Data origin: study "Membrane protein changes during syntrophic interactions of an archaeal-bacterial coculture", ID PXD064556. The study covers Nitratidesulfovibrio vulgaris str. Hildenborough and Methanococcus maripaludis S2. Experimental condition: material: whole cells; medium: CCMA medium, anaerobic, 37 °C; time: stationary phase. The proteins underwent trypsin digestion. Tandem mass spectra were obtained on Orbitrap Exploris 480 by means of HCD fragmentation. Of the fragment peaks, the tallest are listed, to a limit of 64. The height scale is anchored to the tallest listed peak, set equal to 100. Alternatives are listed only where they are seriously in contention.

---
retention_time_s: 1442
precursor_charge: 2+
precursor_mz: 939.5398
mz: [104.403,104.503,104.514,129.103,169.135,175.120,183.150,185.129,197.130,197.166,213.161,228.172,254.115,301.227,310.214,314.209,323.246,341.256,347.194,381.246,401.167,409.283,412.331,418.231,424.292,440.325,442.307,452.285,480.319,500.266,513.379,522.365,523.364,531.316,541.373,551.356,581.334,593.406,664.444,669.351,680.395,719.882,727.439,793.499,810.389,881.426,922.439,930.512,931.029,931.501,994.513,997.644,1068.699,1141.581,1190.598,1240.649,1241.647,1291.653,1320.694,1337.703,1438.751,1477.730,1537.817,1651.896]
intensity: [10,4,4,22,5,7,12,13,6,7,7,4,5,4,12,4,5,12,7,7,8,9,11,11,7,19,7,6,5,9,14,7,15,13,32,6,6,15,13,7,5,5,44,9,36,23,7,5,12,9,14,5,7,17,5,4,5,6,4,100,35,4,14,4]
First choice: KVIVTPVFLAPGNHTER (confidence 99%)
PTMs: none | Molecular formula: C86H140N24O23 | Theoretical neutral mass: 1877.0523 Da | Precursor error: +6.8 ppm | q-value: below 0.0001 | Species: Methanococcus maripaludis
Explained peaks:
* 169.135 = internal-PV-CO
* 175.120 = y1
* 185.129 = internal-LA
* 197.130 = internal-PV
* 213.161 = internal-VI
* 228.172 = b2
* 314.209 = internal-IVT
* 323.246 = b3-H2O
* 341.256 = b3
* 412.331 = a4
* 440.325 = b4
* 513.379 = a5
* 523.364 = b5-H2O
* 541.373 = b5
* 669.351 = y12²⁺
* 719.882 = y13²⁺
* 810.389 = y7
* 881.426 = y8
* 931.029 = prec-NH3²⁺
* 994.513 = y9
* 997.644 = b9
* 1141.581 = y10
* 1240.649 = y11
* 1241.647 = y11 13C
* 1337.703 = y12
* 1438.751 = y13
* 1537.817 = y14